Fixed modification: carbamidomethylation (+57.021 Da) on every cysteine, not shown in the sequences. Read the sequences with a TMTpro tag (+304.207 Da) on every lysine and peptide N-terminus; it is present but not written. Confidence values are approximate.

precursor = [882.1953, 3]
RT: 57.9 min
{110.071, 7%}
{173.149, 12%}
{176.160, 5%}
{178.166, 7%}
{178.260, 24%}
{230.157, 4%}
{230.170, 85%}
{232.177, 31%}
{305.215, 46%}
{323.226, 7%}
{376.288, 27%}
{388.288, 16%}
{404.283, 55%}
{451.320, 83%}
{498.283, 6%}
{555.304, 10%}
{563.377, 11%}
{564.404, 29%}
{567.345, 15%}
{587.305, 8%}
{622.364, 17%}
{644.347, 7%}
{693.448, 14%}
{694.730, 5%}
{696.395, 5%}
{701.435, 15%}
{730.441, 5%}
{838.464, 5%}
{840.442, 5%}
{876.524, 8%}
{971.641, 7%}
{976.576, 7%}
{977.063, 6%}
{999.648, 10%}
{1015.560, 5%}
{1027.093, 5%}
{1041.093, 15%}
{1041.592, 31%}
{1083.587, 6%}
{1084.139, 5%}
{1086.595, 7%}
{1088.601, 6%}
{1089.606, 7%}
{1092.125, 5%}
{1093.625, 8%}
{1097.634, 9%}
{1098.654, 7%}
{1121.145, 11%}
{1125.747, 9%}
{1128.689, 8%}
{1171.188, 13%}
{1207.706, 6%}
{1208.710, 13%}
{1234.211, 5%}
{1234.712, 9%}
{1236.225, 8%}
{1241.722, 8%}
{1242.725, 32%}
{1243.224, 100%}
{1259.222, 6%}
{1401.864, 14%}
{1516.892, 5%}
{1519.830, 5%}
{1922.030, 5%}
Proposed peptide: VYKEDFEKEIK [99%]
Chemical formula: C98[13C]28H202N18[15N]8O33 | Calculated monoisotopic mass: 2643.5630 Da | Precursor mass error: +0.4 ppm | Matched intensity: 47% | Backbone bonds with an ion: 9 of 10 | Protein match: Nebulette (Nebl, Q0II04) | Neutral mass: 2643.564 Da | Order taken from the database: F6-E7
Peak annotations: 451.320 y1, 404.283 b1, 305.215 cleaved tag, 1041.592 b9++ 13C, 564.404 y2, 376.288 a1, 622.364 b5++, 567.345 b2, 1041.093 b9++, 701.435 y6++, 1401.864 y6, 693.448 y3, 1121.145 y10++, 563.377 y4++, 999.648 b3, 1097.634 b10++, 1125.747 y4, 876.524 p-NH3+++, 1128.689 b4, 976.576 b8++, 971.641 a3, 840.442 int. YKED, 838.464 int. FEKE, 1519.830 b7, 1516.892 y7

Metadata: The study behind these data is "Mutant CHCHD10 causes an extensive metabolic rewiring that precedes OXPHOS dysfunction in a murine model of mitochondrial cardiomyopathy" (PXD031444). Sample from Mus musculus. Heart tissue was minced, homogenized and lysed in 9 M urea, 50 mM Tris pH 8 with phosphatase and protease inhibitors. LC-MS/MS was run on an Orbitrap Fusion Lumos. Recorded for this sample: material: heart. The proteins had been digested by trypsin. Setup: Orbitrap Fusion Lumos, HCD.